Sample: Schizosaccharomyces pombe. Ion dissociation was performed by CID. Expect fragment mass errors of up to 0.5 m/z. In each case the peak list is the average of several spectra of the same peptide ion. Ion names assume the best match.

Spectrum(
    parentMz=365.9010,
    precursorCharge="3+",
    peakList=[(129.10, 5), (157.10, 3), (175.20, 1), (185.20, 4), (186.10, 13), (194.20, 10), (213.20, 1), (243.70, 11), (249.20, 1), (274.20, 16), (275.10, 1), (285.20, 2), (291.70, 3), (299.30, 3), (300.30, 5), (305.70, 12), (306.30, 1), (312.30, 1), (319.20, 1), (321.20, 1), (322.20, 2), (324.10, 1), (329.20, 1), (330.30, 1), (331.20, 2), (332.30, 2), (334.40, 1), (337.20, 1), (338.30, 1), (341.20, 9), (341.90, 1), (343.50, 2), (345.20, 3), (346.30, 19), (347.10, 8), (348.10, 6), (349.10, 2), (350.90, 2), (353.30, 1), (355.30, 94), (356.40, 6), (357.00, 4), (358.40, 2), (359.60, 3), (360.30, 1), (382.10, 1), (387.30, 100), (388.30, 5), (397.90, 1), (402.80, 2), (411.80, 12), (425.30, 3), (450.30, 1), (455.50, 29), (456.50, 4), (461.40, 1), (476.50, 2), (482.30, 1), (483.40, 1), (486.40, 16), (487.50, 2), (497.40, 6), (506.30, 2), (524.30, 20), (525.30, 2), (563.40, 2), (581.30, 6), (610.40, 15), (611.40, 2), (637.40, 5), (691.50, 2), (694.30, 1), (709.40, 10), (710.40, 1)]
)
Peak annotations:
mz,ion
274.20,y(2)
387.30,y(3)
194.20,y(3)^2
486.40,y(4)
243.70,y(4)^2
300.30,y(5)^2
186.10,b(2)
497.40,b(5)
610.40,b(6)
305.70,b(6)^2
709.40,b(7)
355.30,b(7)^2
411.80,b(8)^2
157.10,y(1)-18
346.30,b(7)-18^2
402.80,b(8)-18^2
388.30,y(3)+i
487.50,y(4)+i
611.40,b(6)+i
710.40,b(7)+i
Best candidate: GKPVDLVIVR
ID confidence: almost certain
Could also be: -
PTMs: none
Calculated mass: 1094.6812 Da
Intensity explained: 67%
From protein: Homoisocitrate dehydrogenase (lys12, O14104)
Residues: 117-126
Taxon: Schizosaccharomyces pombe